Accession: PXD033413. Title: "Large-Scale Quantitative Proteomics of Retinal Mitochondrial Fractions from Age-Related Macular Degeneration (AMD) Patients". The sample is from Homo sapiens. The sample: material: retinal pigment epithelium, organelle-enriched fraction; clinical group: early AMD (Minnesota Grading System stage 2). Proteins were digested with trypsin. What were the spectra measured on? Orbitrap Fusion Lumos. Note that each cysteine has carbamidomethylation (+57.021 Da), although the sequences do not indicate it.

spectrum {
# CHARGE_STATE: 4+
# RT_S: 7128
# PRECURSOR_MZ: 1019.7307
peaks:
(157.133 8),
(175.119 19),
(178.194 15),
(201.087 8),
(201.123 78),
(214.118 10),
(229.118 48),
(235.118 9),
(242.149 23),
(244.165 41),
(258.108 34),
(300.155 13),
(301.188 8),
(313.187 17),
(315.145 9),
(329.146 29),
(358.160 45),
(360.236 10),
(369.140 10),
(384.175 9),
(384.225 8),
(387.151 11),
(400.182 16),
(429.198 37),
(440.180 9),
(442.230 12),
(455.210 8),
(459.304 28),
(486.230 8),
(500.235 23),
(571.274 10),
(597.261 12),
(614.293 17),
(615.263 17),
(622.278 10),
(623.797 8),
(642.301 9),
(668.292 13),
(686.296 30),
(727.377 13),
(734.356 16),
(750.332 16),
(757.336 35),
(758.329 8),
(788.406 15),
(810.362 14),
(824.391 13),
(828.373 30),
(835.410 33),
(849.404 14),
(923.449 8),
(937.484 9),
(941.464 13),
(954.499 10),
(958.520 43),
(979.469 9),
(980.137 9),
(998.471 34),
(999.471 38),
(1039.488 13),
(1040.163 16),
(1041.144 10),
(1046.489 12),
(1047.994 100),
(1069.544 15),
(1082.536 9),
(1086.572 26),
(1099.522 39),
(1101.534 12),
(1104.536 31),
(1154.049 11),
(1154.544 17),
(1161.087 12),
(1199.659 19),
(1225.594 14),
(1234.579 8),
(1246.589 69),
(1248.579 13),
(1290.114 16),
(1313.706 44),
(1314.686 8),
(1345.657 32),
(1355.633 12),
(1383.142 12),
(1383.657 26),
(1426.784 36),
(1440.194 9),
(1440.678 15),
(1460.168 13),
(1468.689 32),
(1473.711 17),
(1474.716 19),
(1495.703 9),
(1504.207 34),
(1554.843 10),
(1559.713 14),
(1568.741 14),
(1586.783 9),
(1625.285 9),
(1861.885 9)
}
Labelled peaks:
y1: 175.119
y3: 360.236
y4: 459.304
y6: 734.356
y7: 835.410
y8: 998.471
y9: 1099.522
y10: 1246.589
y10++: 623.797
y11: 1345.657
y12: 1473.711
y13: 1586.783
y16++: 999.471
y17++: 1047.994
y18++: 1104.536
y19++: 1161.087
y20++: 1225.594
y21++: 1290.114
y23++: 1383.142
y25++: 1468.689
y25+++: 979.469
y26++: 1504.207
b2: 229.118
b3: 358.160
b4: 429.198
b5: 500.235
b6: 615.263
b7: 686.296
b8: 757.336
b9: 828.373
b10: 941.464
y17-NH3++: 1039.488
y25-NH3++: 1460.168
y26-NH3++: 1495.703
y27-NH3++: 1559.713
b7-H2O: 668.292
b9-H2O: 810.362
b10-H2O: 923.449
a2: 201.123
int EA: 201.087
int AAA: 214.118
int PH: 235.118
int LQ: 242.149
int AAD: 258.108
int ALQ: 313.187
int AADA: 329.146
int AALQ: 384.225
int EAAD: 387.151
int PHCNL: 622.278
int PHCNLQ: 750.332
y12 13C: 1474.716
Rank 1: DLEAADAAALQAGNGEEEILPHCNLQVFTYTCDVGKR [0.99]
Modifications: only the fixed ones
Matched intensity: 64%
Bonds covered: 29 of 36
Protein match: Retinol dehydrogenase 10 (RDH10, Q8IZV5)
Residues: 86-122
Measured neutral mass: 4074.894 Da
Order taken from the database: D1-L2, G13-N14, G15-E16, H22-N24, C32-D33, G35-K36